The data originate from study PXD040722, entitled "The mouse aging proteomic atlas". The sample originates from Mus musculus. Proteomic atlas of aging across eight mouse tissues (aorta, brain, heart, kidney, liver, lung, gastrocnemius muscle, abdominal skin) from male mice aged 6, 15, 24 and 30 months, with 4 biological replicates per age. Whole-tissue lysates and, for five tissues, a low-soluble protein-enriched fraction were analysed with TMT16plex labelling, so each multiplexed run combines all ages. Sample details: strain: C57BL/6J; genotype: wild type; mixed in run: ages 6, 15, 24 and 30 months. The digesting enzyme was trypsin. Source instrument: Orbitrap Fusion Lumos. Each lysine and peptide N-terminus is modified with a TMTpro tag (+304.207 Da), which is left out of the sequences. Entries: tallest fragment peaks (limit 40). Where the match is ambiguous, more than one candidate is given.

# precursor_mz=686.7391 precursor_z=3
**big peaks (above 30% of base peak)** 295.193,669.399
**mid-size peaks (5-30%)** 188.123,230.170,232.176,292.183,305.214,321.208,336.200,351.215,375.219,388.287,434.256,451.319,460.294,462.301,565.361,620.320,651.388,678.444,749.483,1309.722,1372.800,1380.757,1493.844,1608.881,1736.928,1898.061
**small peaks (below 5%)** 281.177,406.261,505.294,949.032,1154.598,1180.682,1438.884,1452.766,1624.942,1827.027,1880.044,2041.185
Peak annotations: 305.21 (intact tag), 406.26 (a1), 434.26 (b1), 451.32 (y1), 505.29 (b2), 565.36 (y2), 620.32 (b3), 678.44 (y3), 749.48 (y4), 1180.68 (b5), 1309.72 (b6), 1380.76 (b7), 1438.88 (y7), 1493.84 (b8), 1624.94 (y9)
Ranking:
1) EADQKEALNK | 99%
Molecular formula: C71[13C]21H155N17[15N]6O28
Theoretical neutral mass: 2057.1939 Da
Backbone bonds with an ion: 8 of 9
Taxon: Mus musculus
Measured neutral mass: 2057.195 Da
Residues whose order the peaks leave open: Q4-K5